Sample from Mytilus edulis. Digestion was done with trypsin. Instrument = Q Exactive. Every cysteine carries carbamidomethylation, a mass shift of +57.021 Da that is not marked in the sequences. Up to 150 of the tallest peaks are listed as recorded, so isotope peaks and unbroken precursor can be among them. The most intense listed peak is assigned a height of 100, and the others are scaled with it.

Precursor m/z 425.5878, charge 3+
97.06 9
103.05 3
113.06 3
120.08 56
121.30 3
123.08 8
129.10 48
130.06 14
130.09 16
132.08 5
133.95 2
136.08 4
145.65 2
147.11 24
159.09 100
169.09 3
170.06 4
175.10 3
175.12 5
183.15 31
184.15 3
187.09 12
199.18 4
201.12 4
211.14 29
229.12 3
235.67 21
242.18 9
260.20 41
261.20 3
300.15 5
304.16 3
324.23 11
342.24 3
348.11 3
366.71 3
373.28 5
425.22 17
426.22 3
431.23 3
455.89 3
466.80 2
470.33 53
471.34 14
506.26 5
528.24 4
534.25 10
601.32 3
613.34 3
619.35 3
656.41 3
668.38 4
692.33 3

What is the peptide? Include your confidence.
1. IKETFWPILK, almost certain, 99%

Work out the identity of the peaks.
147.11 is y(1); 260.20 is y(2); 373.28 is y(3); 470.33 is y(4); 235.67 is y(4)^2; 656.41 is y(5); 242.18 is b(2); 619.35 is b(5); 129.10 is y(1)-H2O; 130.09 is y(1)-NH3; 601.32 is b(5)-H2O; 183.15 is int PI-CO; 211.14 is int PI; 324.23 is int PIL; 506.26 is int KETF; 120.08 is imm. F; 159.09 is imm. W; 184.15 is int PI-CO 13C; 261.20 is y(2) 13C; 471.34 is y(4) 13C

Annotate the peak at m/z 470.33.
What appears at m/z 470.33 is y(4), namely the last 4 residues (PILK), charge 1+.

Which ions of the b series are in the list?
b2 and b5.

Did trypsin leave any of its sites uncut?
After K2; 1 in total.